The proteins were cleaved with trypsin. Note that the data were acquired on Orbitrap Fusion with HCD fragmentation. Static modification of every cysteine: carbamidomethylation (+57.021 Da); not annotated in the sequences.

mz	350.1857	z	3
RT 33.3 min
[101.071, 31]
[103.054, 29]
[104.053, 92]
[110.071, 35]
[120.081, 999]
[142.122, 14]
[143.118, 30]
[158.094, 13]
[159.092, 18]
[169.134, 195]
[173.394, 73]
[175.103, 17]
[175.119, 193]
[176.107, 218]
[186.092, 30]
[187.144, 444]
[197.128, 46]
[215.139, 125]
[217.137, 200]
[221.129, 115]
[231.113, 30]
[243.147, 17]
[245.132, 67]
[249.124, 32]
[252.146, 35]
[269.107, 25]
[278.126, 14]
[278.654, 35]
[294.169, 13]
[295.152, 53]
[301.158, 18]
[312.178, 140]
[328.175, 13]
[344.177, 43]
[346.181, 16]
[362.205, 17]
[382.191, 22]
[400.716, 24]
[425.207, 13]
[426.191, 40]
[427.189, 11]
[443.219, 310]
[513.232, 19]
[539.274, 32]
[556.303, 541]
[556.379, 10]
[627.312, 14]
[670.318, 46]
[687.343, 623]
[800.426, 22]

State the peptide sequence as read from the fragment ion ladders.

The uncharged mass of the precursor at m/z 350.1857 (3+) is 1047.535 Da.

The y ladder begins at 19.018 (water plus a proton) and is read from the C-terminus:
y1 175.119: +156.101 = R
y2 312.178: +137.059 = H
y3 443.219: +131.041 = M
y4 556.303: +113.084 = L/I
y5 687.343: +131.040 = M
y6 800.426: +113.083 = L/I
From the last y ion to the intact peptide (MH+): 248.12 = a gap that fits F + T (order open)

b series, reading in from the N-terminus, initial value a proton (1.007):
b2 249.124: +248.117 = a gap that fits F + T (order open)
b3 362.205: +113.081 = L/I

What the steps support is {248.117}LMLMHR; they leave the rest open. Read L as L or I.

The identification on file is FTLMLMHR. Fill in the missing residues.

FT weighs 248.116, for the gap of 248.117.
Total: 1047.536 Da calculated, 1047.535 Da from the precursor.

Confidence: 99%
Interpreted peaks: 175.119 y1 +R; 312.178 y2 +H; 443.219 y3 +M; 556.303 y4 +L; 278.654 y4^2; 687.343 y5 +M; 344.177 y5^2; 800.426 y6 +L; 400.716 y6^2; 249.124 b2 +FT; 362.205 b3 +L; 158.094 y1-NH3; 294.169 y2-H2O; 295.152 y2-NH3; 425.207 y3-H2O; 426.191 y3-NH3; 539.274 y4-NH3; 670.318 y5-NH3; 231.113 b2-H2O; 221.129 a2; 187.144 internal TL-CO; 197.128 internal TL-H2O; 215.139 internal TL; 217.137 internal LM-CO; 245.132 internal LM; 269.107 internal MH; 346.181 internal TLM; 382.191 internal LMH; 513.232 internal MLMH; 104.053 M immonium; 110.071 H immonium; 120.081 F immonium